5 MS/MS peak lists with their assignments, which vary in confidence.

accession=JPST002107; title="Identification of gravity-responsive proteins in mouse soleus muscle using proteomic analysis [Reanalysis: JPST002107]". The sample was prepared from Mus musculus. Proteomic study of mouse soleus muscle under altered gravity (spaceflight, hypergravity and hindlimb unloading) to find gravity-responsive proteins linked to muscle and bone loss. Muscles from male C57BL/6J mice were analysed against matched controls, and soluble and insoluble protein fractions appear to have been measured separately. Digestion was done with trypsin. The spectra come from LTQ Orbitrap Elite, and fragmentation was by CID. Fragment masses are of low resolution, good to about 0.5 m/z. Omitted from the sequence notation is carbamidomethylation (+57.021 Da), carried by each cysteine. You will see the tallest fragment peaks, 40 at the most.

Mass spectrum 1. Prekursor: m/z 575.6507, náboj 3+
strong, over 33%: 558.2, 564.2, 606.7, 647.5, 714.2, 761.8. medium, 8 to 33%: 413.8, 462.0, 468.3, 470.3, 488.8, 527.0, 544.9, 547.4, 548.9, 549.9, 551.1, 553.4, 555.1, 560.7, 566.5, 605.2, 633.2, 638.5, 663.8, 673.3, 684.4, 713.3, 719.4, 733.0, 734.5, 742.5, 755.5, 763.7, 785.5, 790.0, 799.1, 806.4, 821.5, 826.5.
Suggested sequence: KAAENIKALIEHEMK
Conf.: 99%
Modifications: none
Protein: Acyl-protein thioesterase 2 (Lypla2, Q9WTL7)
Residues the ladder does not order: A3-N5, I6-K7, E11-K15
Fragment matches: 673.3 y5, 606.7 y10++, 763.7 y13++, 799.1 y14++, 755.5 b7, 826.5 b8, 413.8 b8++, 470.3 b9++, 790.0 b14++ or y14-H2O++

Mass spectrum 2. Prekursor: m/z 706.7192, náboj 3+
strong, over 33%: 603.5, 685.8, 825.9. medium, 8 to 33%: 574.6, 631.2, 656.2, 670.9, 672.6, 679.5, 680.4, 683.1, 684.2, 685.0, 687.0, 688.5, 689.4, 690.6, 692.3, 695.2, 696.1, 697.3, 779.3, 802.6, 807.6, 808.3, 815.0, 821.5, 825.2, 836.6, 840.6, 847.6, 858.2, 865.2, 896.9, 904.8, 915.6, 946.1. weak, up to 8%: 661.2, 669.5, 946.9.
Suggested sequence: NLVNKEVMQM(ox)LVELAKSR
Conf.: 45%
Competing matches: NLVNKEVM(ox)QMLVELAKSR (confidence 45%)
These differ only in where the modification sits.
Fragment matches for the leading candidate: 802.6 y7, 915.6 y8, 661.2 y11++, 946.1 y16++, 865.2 b15++

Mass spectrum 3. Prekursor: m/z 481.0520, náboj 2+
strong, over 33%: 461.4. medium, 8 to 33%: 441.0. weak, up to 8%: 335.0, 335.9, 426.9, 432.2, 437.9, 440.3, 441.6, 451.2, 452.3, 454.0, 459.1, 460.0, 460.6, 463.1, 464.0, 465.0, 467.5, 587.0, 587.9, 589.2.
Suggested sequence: no reliable match

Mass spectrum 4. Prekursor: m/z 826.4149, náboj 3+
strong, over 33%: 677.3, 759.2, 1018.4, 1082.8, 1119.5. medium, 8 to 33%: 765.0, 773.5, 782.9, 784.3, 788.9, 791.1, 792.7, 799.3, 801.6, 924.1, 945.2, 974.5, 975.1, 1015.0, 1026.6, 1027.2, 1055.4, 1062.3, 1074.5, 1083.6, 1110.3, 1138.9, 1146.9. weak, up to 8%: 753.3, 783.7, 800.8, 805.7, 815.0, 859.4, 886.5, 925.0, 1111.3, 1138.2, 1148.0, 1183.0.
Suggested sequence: unassigned

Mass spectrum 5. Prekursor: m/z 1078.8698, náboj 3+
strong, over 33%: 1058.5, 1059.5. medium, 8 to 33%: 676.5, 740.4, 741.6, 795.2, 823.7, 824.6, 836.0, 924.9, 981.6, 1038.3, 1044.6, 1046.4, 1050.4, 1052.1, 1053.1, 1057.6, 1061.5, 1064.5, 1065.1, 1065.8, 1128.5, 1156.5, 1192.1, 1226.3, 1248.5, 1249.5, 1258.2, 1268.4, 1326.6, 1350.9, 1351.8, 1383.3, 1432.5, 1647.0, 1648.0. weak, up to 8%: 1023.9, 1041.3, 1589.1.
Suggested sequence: no reliable match